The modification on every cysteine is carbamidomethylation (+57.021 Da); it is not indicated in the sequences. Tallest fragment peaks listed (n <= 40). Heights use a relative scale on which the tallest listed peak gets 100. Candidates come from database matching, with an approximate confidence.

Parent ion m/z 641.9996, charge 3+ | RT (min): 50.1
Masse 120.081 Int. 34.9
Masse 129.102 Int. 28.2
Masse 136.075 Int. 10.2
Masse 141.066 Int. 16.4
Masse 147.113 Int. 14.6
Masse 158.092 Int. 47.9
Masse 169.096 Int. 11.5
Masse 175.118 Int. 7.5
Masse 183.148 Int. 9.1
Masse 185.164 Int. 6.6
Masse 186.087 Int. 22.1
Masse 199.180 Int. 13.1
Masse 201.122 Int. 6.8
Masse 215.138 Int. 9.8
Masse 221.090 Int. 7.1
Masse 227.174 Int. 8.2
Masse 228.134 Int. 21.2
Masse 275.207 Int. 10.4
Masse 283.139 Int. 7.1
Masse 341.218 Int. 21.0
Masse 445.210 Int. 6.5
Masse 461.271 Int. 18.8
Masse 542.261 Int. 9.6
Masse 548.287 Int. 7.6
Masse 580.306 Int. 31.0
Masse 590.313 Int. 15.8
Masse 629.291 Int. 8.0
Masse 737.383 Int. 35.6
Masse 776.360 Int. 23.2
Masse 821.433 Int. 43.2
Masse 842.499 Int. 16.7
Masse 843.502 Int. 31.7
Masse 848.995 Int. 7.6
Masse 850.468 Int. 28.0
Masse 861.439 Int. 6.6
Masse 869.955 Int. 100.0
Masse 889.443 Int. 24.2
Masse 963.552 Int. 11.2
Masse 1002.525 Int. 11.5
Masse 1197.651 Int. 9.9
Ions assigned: 147.11: y1 +K, 275.21: y2 +K, 461.27: y4 +GE, 590.31: y5 +E, 737.38: y6 +F, 850.47: y7 +L, 963.55: y8 +L, 1197.65: y10 +SF, 821.43: y14++, 869.96: y15++ +P, 580.31: y15+++, 186.09: b2 +NA, 283.14: b3 +P, 889.44: b16++, 129.10: y1-H2O, 861.44: y15-NH3++, 158.09: a2, 169.10: internal AP, 199.18: internal LL-CO, 227.17: internal LL, 445.21: internal PAFE, 542.26: internal PPAFE, 629.29: internal PPAFES, 120.08: Imm-F
Best hit: NAPPAFESFLLFEGEKK (99%)
Explained intensity: 72%; Stretches of unproven order: N1-A2, P4-E7, S8-F9, G14-E15

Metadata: The sample: run type: standard. Acquired with HCD fragmentation. Origin: chemical peptide synthesis.